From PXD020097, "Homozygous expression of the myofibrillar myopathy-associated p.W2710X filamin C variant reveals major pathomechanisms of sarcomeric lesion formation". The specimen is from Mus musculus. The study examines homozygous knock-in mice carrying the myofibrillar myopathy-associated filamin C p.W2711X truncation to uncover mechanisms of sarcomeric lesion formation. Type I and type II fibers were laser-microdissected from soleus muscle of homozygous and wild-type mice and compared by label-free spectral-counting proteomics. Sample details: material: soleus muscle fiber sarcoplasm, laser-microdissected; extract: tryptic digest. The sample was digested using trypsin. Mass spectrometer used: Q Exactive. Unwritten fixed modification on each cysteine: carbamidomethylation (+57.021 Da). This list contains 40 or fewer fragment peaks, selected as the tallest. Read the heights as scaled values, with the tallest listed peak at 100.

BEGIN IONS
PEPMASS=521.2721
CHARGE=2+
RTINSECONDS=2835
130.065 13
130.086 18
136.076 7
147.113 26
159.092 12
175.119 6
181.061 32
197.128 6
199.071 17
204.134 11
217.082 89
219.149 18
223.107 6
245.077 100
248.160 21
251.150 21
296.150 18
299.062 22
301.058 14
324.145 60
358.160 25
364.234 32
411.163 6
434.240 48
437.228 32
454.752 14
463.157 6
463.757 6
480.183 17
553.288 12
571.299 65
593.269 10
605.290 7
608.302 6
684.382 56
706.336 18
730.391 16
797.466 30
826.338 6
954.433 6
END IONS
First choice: DELLHWTK - 99%
Modified residues: none; Formula: C48H72N12O14; Precursor error: +0.5 ppm; Intensity explained: 74%; Protein match: Titin (Ttn, A2ASS6); Position in protein: 2042-2049; Protein's organism: Mus musculus; Observed mass: 1040.530 Da
Identified fragments:
m/z 245.077: b2
m/z 217.082: a2
m/z 571.299: y4
m/z 324.145: HW internal
m/z 684.382: y5
m/z 434.240: y3
m/z 364.234: LLH internal
m/z 437.228: LHW internal
m/z 797.466: y6
m/z 147.113: y1
m/z 358.160: b3
m/z 248.160: y2
m/z 251.150: LH internal
m/z 296.150: HW-CO internal
m/z 130.086: y1-NH3
m/z 454.752: y7-H2O^2
m/z 159.092: immonium W
m/z 553.288: y4-H2O
m/z 463.757: y7^2
m/z 608.302: b5